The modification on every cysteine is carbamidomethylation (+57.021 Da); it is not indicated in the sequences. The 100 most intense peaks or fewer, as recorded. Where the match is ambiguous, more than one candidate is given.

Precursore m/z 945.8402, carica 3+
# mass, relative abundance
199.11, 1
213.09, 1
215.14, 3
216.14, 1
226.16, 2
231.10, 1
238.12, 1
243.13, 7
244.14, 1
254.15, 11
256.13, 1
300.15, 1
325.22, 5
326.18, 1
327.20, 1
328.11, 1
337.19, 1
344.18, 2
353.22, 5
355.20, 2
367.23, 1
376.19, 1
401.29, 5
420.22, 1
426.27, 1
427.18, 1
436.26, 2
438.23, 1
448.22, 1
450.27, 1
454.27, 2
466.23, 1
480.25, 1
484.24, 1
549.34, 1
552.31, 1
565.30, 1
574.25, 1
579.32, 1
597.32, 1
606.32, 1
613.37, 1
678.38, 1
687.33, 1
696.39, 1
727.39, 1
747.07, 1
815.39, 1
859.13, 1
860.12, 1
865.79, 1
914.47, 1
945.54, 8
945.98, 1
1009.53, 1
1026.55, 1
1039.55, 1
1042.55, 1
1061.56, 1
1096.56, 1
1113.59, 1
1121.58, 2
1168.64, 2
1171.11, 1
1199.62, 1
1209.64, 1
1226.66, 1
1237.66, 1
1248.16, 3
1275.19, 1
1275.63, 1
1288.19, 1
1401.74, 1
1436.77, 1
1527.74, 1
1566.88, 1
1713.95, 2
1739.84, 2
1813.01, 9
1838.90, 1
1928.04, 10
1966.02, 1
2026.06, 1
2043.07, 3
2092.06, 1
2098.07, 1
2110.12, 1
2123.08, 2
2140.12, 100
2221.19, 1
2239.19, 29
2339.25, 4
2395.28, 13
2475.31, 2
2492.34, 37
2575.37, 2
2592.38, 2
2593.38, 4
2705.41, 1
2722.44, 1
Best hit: IETPGVVPDDVFLQVLSPCRPDLIR, good
Mods: only the fixed ones; Elemental formula: C127H207N33O38S; Calculated monoisotopic mass: 2834.5001 Da; Matched intensity: 84%; Bonds covered: 17 of 24; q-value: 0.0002; Peptide ends: one end was not made by the enzyme; Order not fixed by the main ion series: G5-V6, Q14-V15, P18-R20, P21-D22, L23-R25
Marked peaks: y3 401.29, y5 613.37, y8 1026.55, y9 1113.59, y10 1226.66, y12++ 727.39, y13 1566.88, y14 1713.95, y15 1813.01, y16 1928.04, y17 2043.07, y18 2140.12, y19 2239.19, y21 2395.28, y22 2492.34, y23 2593.38, y24 2722.44, b2 243.13, b3 344.18, b6 597.32, b7 696.39, y8-NH3 1009.53, y9-NH3 1096.56, y10-NH3 1209.64, y12-NH3 1436.77, y17-NH3 2026.06, y18-NH3 2123.08, y18-H2O++ 1061.56, y19-H2O 2221.19, y22-NH3 2475.31, y22-H2O++ 1237.66, y23-H2O 2575.37, y23-H2O++ 1288.19, y24-NH3 2705.41, b5-H2O 480.25, b6-H2O 579.32, b7-H2O 678.38, a2 215.14, int(TP) 199.11, int(PD) 213.09, int(ET) 231.10, int(TPG-H2O) 238.12, int(PGV) 254.15, int(TPG) 256.13, int(PDD) 328.11, int(PGVV) 353.22, int(TPGV) 355.20, int(VPDD) 427.18, int(PGVVP) 450.27, int(PGVVPD) 565.30, int(PDDVF) 574.25, int(PDDVFL) 687.33, a2 isotope 216.14, b2 isotope 244.14

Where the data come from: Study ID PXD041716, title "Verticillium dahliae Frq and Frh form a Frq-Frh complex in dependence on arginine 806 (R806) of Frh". The specimen is from Verticillium dahliae JR2. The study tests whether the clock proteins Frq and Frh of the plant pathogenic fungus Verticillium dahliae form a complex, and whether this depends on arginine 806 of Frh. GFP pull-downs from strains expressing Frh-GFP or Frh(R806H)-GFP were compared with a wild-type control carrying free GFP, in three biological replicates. Conditions of this sample: strain: JR2; material: mycelium; medium: simulated xylem medium; time: 2 days; extract: GFP pull-down eluate. Digestion protease: trypsin. MS used: Q Exactive HF. These are deconvoluted peaks, so an ion of higher charge, the precursor included, can appear at its 1+ m/z.